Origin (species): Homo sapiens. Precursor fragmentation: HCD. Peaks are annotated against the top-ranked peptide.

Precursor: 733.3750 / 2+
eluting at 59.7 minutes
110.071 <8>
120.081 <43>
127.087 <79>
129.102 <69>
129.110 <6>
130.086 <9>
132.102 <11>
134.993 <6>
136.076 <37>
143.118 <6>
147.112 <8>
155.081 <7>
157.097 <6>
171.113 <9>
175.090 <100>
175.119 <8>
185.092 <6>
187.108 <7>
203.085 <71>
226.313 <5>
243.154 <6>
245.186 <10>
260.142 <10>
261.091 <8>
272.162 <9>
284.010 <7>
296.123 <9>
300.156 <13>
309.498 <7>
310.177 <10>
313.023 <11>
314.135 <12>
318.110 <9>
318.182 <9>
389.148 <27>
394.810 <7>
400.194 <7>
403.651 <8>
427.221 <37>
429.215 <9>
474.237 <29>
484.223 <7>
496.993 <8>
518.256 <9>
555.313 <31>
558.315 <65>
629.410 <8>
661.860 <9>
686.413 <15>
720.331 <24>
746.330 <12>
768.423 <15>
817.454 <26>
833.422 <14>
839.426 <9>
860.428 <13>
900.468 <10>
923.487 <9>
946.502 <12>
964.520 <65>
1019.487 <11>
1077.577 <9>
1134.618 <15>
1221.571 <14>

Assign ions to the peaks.
y1 (132.102), y2 (245.186), y5 (558.315), y6 (686.413), y7 (817.454), y8 (964.520), y10 (1134.618), b2 (203.085), b4 (389.148), b11 (1221.571), y8-H2O (946.502), b5-H2O (484.223), a2 (175.090), internal GI-CO (143.118), internal PS-CO (157.097), internal GI (171.113), internal PS (185.092), internal MK (260.142), internal ME (261.091), internal PSE-H2O (296.123), internal EGI (300.156), internal PSE (314.135), internal MEG (318.110), internal GIF (318.182), internal PSEL (427.221), imm F (120.081)

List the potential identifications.
AMEGIFMKPSELL
Match confidence: high, 99%

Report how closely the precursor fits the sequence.
The error is -0.1 ppm relative to the theoretical m/z of 733.3751.

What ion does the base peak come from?
m/z: 175.090 | Ion: a2 | Description: the first 2 residues (AM), charge 1+, minus CO

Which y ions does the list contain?
y1, y2, y5, y6, y7, y8 and y10.

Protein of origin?
Stromal cell-derived factor 2 (SDF2, Q99470), residues 190 to 202.